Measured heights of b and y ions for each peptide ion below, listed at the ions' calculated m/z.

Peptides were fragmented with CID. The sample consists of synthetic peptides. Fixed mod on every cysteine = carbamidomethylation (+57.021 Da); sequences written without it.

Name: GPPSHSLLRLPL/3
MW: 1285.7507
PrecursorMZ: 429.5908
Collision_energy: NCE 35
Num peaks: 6
155.081 5 b2
339.166 2 b4
518.319 1 y9^2+
529.809 1 b10^2+
566.846 100 y10^2+
611.424 2 y5

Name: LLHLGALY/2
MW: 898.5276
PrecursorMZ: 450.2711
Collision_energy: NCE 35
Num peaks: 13
182.081 49 y1
295.165 10 y2
337.187 2 y6^2+
359.734 7 b7^2+
364.234 5 b3
393.729 2 y7^2+
423.224 3 y4
477.318 3 b4
534.340 2 b5
536.308 3 y5
605.377 20 b6
673.367 3 y6
718.461 100 b7

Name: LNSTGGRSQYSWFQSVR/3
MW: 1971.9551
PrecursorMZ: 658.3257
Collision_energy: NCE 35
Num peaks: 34
228.134 15 b2
274.187 4 y2
315.166 3 b3
318.677 1 y5^2+
361.219 9 y3
387.199 2 b8^2+
411.716 4 y6^2+
416.214 4 b4
455.233 4 y7^2+
473.235 2 b5
489.278 16 y4
530.257 2 b6
532.760 3 b10^2+
536.764 5 y8^2+
600.793 8 y9^2+
636.346 33 y5
669.315 4 b12^2+
686.358 2 b7
722.360 3 y11^2+
742.849 9 b13^2+
750.871 10 y12^2+
779.381 44 y13^2+
806.879 3 b14^2+
822.426 16 y6
829.905 38 y14^2+
850.395 2 b15^2+
873.421 100 y15^2+
899.929 4 b16^2+
901.449 4 b9
909.458 15 y7
930.443 11 y16^2+
1064.512 1 b10
1072.521 4 y8
1151.544 2 b11

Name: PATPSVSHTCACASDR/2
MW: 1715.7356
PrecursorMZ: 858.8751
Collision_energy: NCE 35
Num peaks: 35
270.145 4 b3
290.146 1 y2
367.198 3 b4
377.178 4 y3
448.215 5 y4
454.230 2 b5
470.684 1 y8^2+
539.214 2 y9^2+
553.298 4 b6
582.730 4 y10^2+
608.246 8 y5
632.264 5 y11^2+
640.330 3 b7
670.790 1 b13^2+
675.780 5 y12^2+
679.283 13 y6
724.306 100 y13^2+
771.819 1 b15^2+
774.830 76 y14^2+
777.389 16 b8
810.349 7 y15^2+
839.313 18 y7
878.437 5 b9
940.361 28 y8
1038.467 4 b10
1077.420 28 y9
1109.504 3 b11
1164.452 66 y10
1263.521 8 y11
1269.535 2 b12
1340.572 3 b13
1350.552 5 y12
1427.604 2 b14
1447.605 18 y13
1542.631 12 b15

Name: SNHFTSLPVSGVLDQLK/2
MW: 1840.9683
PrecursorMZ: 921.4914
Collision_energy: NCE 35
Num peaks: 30
339.141 6 b3
388.255 2 y3
486.210 8 b4
503.282 4 y4
587.257 8 b5
616.366 6 y5
674.289 6 b6
715.435 2 y6
752.424 9 y14^2+
772.456 9 y7
787.373 35 b7
791.897 2 b15^2+
820.954 28 y15^2+
848.439 3 b16^2+
859.488 11 y8
877.975 3 y16^2+
884.426 2 b8
958.557 2 y9
983.495 4 b9
1055.609 100 y10
1070.526 2 b10
1168.694 13 y11
1226.616 5 b12
1255.726 18 y12
1339.700 4 b13
1356.773 28 y13
1454.727 4 b14
1503.842 9 y14
1582.786 1 b15
1695.870 1 b16

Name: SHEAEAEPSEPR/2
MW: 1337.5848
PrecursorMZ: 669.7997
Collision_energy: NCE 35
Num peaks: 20
225.098 32 b2
272.172 28 y2
354.141 30 b3
401.214 2 y3
425.178 14 b4
426.180 3 b8^2+
488.246 2 y4
554.221 28 b5
585.299 100 y5
625.258 26 b6
626.284 19 y11^2+
714.342 31 y6
754.300 69 b7
785.379 48 y7
851.353 1 b8
914.421 30 y8
938.385 1 b9
985.458 52 y9
1067.428 22 b10
1114.501 58 y10

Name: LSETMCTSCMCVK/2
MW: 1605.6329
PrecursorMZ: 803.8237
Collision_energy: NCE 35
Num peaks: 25
246.181 2 y2
330.166 2 b3
406.212 18 y3
431.214 12 b4
523.200 3 y8^2+
537.252 19 y4
562.254 12 b5
588.721 3 y9^2+
639.244 8 y10^2+
697.283 28 y5
703.766 24 y11^2+
722.285 7 b6
747.282 11 y12^2+
784.315 52 y6
823.332 3 b7
885.363 50 y7
910.365 3 b8
1045.393 100 y8
1070.395 6 b9
1176.434 33 y9
1201.436 6 b10
1277.482 30 y10
1361.466 3 b11
1406.524 3 y11
1460.535 13 b12

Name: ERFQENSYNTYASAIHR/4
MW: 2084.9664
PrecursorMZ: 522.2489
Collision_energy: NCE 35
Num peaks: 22
327.688 5 y6^2+
345.664 10 b5^2+
399.200 10 y10^3+
402.685 14 b6^2+
409.219 10 y7^2+
425.262 5 y3
428.211 14 y11^3+
446.201 14 b7^2+
459.743 24 y8^2+
466.225 14 y12^3+
496.299 14 y4
509.239 100 y13^3+
516.765 10 y9^2+
561.278 5 b4
583.331 5 y5
598.296 57 y10^2+
641.812 71 y11^2+
654.368 10 y6
690.321 24 b5
698.834 38 y12^2+
763.355 10 y13^2+
817.432 5 y7

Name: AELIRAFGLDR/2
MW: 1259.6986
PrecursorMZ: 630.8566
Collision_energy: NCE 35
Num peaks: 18
201.087 6 b2
290.146 2 y2
314.171 8 b3
403.230 1 y3
417.733 2 y7^2+
460.251 12 y4
474.275 2 y8^2+
530.817 100 y9^2+
543.801 1 b10^2+
583.356 14 b5
595.338 2 y10^2+
607.320 16 y5
654.393 3 b6
678.357 28 y6
801.462 10 b7
858.483 7 b8
971.567 12 b9
1086.594 94 b10

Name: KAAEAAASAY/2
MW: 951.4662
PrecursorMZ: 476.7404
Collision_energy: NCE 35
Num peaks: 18
182.081 55 y1
253.118 16 y2
271.176 1 b3
271.650 1 b6^2+
340.150 14 y3
350.685 2 b8^2+
386.203 14 b9^2+
400.219 6 b4
411.187 12 y4
471.256 3 b5
482.225 1 y5
542.293 16 b6
553.262 4 y6
613.330 24 b7
682.304 7 y7
700.362 23 b8
753.341 4 y8
771.400 100 b9

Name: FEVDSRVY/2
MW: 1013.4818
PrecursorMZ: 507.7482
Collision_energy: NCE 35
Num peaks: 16
182.081 7 y1
277.118 64 b2
281.150 4 y2
367.677 2 b6^2+
369.693 3 y6^2+
376.187 13 b3
417.211 11 b7^2+
434.214 2 y7^2+
437.251 3 y3
491.214 9 b4
524.283 14 y4
639.310 38 y5
734.347 8 b6
738.378 100 y6
833.415 18 b7
867.421 3 y7

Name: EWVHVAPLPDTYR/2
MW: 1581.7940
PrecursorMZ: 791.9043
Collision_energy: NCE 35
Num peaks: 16
316.129 1 b2
439.230 8 y3
552.257 13 b4
584.809 27 y10^2+
623.317 9 b11^2+
634.343 11 y11^2+
651.310 53 y5
704.848 12 b12^2+
722.362 32 b6
727.383 6 y12^2+
764.394 2 y6
861.446 66 y7
932.484 100 y8
1031.552 26 y9
1144.579 5 b10
1168.611 8 y10

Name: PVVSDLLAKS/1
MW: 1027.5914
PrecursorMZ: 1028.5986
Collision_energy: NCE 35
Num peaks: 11
296.197 2 b3
383.229 4 b4
498.256 23 b5
531.350 9 y5
611.340 35 b6
646.377 9 y6
724.424 53 b7
733.409 7 y7
795.461 100 b8
832.477 10 y8
923.556 63 b9

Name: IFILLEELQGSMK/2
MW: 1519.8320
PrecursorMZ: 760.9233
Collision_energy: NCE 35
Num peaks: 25
261.160 20 b2
278.153 10 y2
365.185 24 y3
374.244 32 b3
422.207 83 y4
487.328 39 b4
517.763 1 y9^2+
550.265 49 y5
574.305 2 y10^2+
600.412 34 b5
630.847 15 y11^2+
663.349 32 y6
704.381 5 y12^2+
729.455 33 b6
792.392 47 y7
858.497 39 b7
921.435 100 y8
971.581 57 b8
1034.519 64 y9
1099.640 58 b9
1147.603 35 y10
1156.661 30 b10
1243.693 13 b11
1260.687 19 y11
1374.734 3 b12